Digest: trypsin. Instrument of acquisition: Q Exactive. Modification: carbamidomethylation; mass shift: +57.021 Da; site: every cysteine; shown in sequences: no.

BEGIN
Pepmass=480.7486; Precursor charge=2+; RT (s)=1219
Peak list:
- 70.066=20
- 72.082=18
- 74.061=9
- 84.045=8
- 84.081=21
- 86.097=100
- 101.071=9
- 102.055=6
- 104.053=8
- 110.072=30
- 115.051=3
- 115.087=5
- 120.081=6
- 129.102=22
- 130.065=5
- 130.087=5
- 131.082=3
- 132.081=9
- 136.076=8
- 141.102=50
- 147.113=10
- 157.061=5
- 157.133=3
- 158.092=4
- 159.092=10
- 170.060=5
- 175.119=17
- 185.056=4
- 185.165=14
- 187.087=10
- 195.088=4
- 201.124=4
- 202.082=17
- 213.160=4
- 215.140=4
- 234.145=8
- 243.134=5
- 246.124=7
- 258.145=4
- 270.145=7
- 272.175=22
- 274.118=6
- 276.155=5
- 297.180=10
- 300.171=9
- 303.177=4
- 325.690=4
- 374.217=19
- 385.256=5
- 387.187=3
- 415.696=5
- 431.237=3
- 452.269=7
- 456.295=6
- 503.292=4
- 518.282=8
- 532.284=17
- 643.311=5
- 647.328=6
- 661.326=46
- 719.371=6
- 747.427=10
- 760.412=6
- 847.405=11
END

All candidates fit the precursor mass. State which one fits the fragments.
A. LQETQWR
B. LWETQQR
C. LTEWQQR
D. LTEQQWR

B fits best.

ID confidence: 0.99
Fragment matches: y1 = 175.12; y2 = 303.18; y3 = 431.24; y4 = 532.28; y5 = 661.33; y6 = 847.41; b2 = 300.17; y1-NH3 = 158.09; y5-H2O = 643.31; y6-NH3(2+) = 415.70; a2 = 272.18; immonium T = 74.06; immonium E-H2O = 84.05; immonium L/I = 86.10; immonium Q = 101.07; immonium E = 102.06; immonium W = 159.09